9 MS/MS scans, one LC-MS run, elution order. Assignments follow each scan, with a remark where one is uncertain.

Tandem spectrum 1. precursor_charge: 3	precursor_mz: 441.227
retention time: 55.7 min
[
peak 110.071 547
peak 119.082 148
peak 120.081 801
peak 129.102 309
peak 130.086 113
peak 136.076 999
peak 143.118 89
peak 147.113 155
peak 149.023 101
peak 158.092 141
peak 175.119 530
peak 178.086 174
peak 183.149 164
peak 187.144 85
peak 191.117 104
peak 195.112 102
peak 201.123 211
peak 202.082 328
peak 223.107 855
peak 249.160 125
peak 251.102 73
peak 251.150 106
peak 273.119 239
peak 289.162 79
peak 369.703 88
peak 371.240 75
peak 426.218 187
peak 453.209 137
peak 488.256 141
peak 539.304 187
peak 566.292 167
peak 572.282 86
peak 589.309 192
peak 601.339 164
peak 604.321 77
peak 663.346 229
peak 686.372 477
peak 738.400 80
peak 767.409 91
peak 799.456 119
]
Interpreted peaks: y1 at 175.119; y2 at 289.162; y3 at 426.218; y4 at 539.304; y5 at 686.372; y6 at 799.456; b2 at 251.102; y1-17 at 158.092; a2 at 223.107; int SN at 202.082; int LH at 251.150; int SNA at 273.119; H immonium at 110.071; F immonium at 120.081; Y immonium at 136.076
Proposed peptides:
1. SYSNAIFLHNR, probability 0.99
Modified residues: none
Molecular formula: C59H88N18O17
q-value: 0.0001
Measured neutral mass: 1320.659 Da

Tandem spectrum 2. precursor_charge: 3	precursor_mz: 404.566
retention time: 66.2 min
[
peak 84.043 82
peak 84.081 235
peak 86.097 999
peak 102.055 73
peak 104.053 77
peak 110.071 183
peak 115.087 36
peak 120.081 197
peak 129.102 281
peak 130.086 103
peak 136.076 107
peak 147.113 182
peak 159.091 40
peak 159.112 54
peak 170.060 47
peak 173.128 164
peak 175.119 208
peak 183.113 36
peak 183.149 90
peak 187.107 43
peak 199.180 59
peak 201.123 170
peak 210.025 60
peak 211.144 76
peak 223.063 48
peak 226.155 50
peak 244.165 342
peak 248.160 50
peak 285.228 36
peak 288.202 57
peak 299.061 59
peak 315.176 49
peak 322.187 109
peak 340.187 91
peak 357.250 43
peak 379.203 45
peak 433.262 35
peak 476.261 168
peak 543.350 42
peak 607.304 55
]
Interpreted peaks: y1 at 147.113; y2 at 248.160; y3 at 379.203; y1-18 at 129.102; y1-17 at 130.086; E-18 immonium at 84.043; K-17 immonium at 84.081; L/I immonium at 86.097; E immonium at 102.055; M immonium at 104.053; H immonium at 110.071
Proposed peptides:
1. LNEHLILMTK, probability 0.90
Modified residues: none
Molecular formula: C54H94N14O15S
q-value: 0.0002
Measured neutral mass: 1210.676 Da

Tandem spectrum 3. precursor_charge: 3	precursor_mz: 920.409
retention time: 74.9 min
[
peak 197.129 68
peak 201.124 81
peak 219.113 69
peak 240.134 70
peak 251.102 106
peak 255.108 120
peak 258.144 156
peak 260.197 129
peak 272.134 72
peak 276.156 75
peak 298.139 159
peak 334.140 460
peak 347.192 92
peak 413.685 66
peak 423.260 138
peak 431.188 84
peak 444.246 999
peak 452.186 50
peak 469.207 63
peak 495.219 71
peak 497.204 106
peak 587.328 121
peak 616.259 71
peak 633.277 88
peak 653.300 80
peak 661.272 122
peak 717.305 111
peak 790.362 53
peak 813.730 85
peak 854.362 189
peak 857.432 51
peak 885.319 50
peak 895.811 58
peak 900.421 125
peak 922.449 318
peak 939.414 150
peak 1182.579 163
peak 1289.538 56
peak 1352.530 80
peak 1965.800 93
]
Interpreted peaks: y2 at 276.156; y3 at 347.192; y4 at 444.246; b2 at 272.134; b7 at 717.305; b8 at 854.362; b12 at 1352.530; y2-18 at 258.144; b2-17 at 255.108; b7-64 at 653.300; b8-64 at 790.362; b18-17 at 1965.800; int PAE at 298.139
Proposed peptides:
1. DRPGGSM[Oxidation]HYGYDGQETSQYAVPAEK, probability 0.90
Modified residues: oxidation on M7
Molecular formula: C117H171N33O43S
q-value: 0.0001
Measured neutral mass: 2758.205 Da

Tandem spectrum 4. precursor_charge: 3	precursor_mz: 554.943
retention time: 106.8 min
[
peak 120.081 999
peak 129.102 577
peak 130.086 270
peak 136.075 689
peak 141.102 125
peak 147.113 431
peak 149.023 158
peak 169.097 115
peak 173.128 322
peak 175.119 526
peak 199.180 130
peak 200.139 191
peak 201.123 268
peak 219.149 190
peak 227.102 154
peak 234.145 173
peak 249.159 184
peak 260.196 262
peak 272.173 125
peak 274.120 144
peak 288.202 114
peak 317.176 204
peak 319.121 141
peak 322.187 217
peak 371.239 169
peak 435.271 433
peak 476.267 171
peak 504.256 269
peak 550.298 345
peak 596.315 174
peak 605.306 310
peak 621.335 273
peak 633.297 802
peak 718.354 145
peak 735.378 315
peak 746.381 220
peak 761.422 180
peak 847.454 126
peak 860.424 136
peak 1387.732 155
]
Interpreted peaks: y1 at 147.113; y5 at 596.315; y1-18 at 129.102; y1-17 at 130.086; a2 at 219.149; F immonium at 120.081
Proposed peptides:
1. VFC[Carbamidomethyl]WILTM[Oxidation]PTNHK, probability 0.60
2. LQC[Carbamidomethyl]C[Carbamidomethyl]QLLWDANIK selected as M+1, probability 0.10
The fragments do not clearly separate these candidates.
Measured neutral mass: 1661.807 Da

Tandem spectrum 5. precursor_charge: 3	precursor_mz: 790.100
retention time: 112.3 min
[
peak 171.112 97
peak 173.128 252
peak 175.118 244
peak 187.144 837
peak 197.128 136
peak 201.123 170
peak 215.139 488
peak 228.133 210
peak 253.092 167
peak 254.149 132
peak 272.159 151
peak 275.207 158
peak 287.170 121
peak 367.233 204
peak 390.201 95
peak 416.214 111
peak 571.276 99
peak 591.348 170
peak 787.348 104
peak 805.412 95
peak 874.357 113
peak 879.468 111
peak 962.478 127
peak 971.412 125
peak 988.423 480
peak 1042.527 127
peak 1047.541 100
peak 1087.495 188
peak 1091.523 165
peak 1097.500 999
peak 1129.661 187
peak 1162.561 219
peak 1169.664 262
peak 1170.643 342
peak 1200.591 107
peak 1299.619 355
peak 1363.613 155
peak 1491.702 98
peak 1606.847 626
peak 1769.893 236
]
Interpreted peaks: y2 at 275.207; y11 at 1129.661; y15 at 1606.847; y16 at 1769.893; b2 at 215.139; b20^2 at 1047.541; b2-18 at 197.128; a2 at 187.144; int ITG-18 at 254.149; int ITG at 272.159
Proposed peptides:
1. TLITGLYPENHGVVGNSLLDKK, probability 0.60
Measured neutral mass: 2367.278 Da

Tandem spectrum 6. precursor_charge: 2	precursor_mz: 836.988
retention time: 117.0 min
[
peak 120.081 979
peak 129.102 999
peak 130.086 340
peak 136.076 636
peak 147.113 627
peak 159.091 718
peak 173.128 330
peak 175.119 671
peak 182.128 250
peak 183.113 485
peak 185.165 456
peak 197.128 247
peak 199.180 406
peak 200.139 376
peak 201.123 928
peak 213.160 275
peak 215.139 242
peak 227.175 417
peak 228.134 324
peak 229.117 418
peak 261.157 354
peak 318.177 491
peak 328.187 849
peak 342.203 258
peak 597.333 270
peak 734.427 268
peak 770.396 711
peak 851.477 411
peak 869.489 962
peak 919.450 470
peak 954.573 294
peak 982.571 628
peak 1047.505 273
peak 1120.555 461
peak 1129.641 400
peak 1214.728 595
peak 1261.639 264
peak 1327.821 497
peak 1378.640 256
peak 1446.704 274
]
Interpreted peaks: y1 at 147.113; y2 at 261.157; y3 at 318.177; b8 at 869.489; b9 at 982.571; b10 at 1129.641; y1-18 at 129.102; y1-17 at 130.086; b8-18 at 851.477; a9 at 954.573; F immonium at 120.081
Proposed peptides:
1. RLTSPNTVIFLIGNK, probability 0.90
Modified residues: none
Molecular formula: C76H129N21O21
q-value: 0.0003
Measured neutral mass: 1671.961 Da

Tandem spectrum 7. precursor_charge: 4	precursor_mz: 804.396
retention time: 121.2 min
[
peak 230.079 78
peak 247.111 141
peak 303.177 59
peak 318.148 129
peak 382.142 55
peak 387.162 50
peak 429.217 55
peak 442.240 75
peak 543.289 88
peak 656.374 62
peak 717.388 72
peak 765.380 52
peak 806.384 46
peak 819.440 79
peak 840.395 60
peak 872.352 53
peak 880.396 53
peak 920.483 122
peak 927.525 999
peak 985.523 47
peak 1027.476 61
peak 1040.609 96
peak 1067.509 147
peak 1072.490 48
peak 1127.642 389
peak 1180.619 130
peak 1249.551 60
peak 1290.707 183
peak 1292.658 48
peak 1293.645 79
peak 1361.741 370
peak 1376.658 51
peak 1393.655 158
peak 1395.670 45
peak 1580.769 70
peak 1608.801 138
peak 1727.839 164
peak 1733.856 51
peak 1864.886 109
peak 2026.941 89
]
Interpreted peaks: y4 at 442.240; y5 at 543.289; y6 at 656.374; y7 at 819.440; y8 at 920.483; y12 at 1393.655; y15 at 1733.856
Proposed peptides:
1. AVDNEPVYNQTHINLITDEQTYLTHGTK, probability 0.90
Modified residues: none
Molecular formula: C140H216N38O49
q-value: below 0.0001
Measured neutral mass: 3213.555 Da

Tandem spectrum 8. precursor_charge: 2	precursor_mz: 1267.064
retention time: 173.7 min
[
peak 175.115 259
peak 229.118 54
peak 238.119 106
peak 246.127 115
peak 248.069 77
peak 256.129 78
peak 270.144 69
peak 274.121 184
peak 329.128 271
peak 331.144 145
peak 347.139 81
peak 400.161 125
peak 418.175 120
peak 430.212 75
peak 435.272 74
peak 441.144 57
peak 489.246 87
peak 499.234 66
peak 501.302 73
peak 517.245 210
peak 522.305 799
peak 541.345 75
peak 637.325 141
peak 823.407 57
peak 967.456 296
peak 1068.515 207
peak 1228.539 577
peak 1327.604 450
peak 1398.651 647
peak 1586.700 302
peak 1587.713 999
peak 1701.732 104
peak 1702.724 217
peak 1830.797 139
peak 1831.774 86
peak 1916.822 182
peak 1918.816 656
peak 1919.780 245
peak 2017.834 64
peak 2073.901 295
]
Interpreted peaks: y3 at 435.272; y4 at 522.305; y5 at 637.325; y6 at 823.407; y8 at 967.456; y9 at 1068.515; y10 at 1228.539; y11 at 1327.604; y12 at 1398.651; y14 at 1586.700; y15 at 1701.732; y16 at 1830.797; y19 at 2073.901; b3 at 347.139; b5 at 517.245; b3-18 at 329.128; b5-18 at 499.234; a5 at 489.246; int C[Carbamidomethyl]L-28 at 246.127; int SC[Carbamidomethyl] at 248.069; int C[Carbamidomethyl]L at 274.121; int C[Carbamidomethyl]LG at 331.144; int SC[Carbamidomethyl]LG at 418.175; int C[Carbamidomethyl]LGV at 430.212
Proposed peptides:
1. VSC[Carbamidomethyl]LGVSEDGMAVC[Carbamidomethyl]TGSWDSFLR, probability 0.99
Modified residues: carbamidomethylation on C3 and carbamidomethylation on C14
Molecular formula: C106H165N29O37S3
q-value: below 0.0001
Measured neutral mass: 2532.113 Da

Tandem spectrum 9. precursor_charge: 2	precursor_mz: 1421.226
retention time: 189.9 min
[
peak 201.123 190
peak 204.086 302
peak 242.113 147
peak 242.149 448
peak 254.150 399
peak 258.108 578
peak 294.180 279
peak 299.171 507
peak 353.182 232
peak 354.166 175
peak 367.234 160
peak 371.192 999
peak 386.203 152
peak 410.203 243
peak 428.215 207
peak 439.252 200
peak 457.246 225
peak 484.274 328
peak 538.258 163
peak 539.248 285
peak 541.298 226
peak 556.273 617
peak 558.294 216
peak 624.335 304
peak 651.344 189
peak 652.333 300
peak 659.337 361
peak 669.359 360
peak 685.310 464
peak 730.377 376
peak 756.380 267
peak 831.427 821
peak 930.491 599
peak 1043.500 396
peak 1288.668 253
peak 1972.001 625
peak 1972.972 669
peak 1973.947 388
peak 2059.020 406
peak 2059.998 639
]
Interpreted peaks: y2 at 294.180; y3 at 457.246; y4 at 558.294; y5 at 659.337; y6 at 730.377; y7 at 831.427; y8 at 930.491; y12 at 1288.668; y19 at 1972.972; y20 at 2059.998; b3 at 299.171; b5 at 556.273; b6 at 669.359; b4-17 at 410.203; b5-18 at 538.258; b5-17 at 539.248; b6-18 at 651.344; b6-17 at 652.333; int IS at 201.123; int SPG at 242.113; int QI at 242.149; int QE at 258.108; int IQE-18 at 353.182; int IQE at 371.192; int IQEL at 484.274
Proposed peptides:
1. GQIQELISPGSLTNDTSAVVTATTYFK, probability 0.98
Modified residues: none
Molecular formula: C125H201N31O44
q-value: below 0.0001
Measured neutral mass: 2840.437 Da

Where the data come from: Sample organism: Schistosoma mansoni. Conditions of this sample: material: male head; time: adult, 45 days after mouse infection; sex: male. The peptides result from digestion with trypsin.